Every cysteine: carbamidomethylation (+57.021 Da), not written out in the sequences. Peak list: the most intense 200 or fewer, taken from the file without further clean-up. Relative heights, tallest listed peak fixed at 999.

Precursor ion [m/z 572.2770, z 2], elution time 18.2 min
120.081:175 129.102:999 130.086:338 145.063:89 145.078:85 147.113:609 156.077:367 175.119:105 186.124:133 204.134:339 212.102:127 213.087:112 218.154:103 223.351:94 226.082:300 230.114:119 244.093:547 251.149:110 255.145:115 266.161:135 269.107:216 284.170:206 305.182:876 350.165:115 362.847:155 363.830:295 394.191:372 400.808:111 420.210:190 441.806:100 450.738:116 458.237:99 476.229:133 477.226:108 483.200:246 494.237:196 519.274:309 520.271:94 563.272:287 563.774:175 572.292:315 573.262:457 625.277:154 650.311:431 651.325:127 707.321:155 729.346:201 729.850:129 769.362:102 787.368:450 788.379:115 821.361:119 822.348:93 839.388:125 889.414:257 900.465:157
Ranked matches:
* ENIHMVDTGK	99%
Mods: none
Calculated monoisotopic mass: 1142.5390 Da
Explained intensity: 64%
Backbone bonds with an ion: 8 of 9
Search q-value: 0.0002
Observed mass: 1142.539 Da
Order not fixed by the main ion series: E1-N2
Ions assigned:
| m/z | ion |
|---|---|
| 129.10 | y1-H2O |
| 130.09 | y1-NH3 |
| 147.11 | y1 |
| 186.12 | y2-H2O |
| 204.13 | y2 |
| 226.08 | b2-H2O |
| 244.09 | b2 |
| 251.15 | internal IH |
| 269.11 | internal HM |
| 305.18 | y3 |
| 394.19 | y7++ |
| 420.21 | y4 |
| 450.74 | y8++ |
| 476.23 | b4-H2O |
| 483.20 | internal HMVD |
| 494.24 | b4 |
| 519.27 | y5 |
| 563.27 | prec-H2O++ |
| 563.77 | prec-H2O++ isotope |
| 625.28 | b5 |
| 650.31 | y6 |
| 707.32 | b6-NH3 |
| 769.36 | y7-H2O |
| 787.37 | y7 |
| 821.36 | b7-H2O |
| 822.35 | b7-NH3 |
| 900.47 | y8 |

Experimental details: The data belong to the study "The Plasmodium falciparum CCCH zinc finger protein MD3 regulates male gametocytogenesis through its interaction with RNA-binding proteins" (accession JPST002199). BioID proximity labelling in gametocytes, streptavidin enrichment of biotinylated proteins, then LC-MS/MS proteomics. Sample conditions: organism: Plasmodium falciparum. The protease used was trypsin. Fragmentation used: HCD.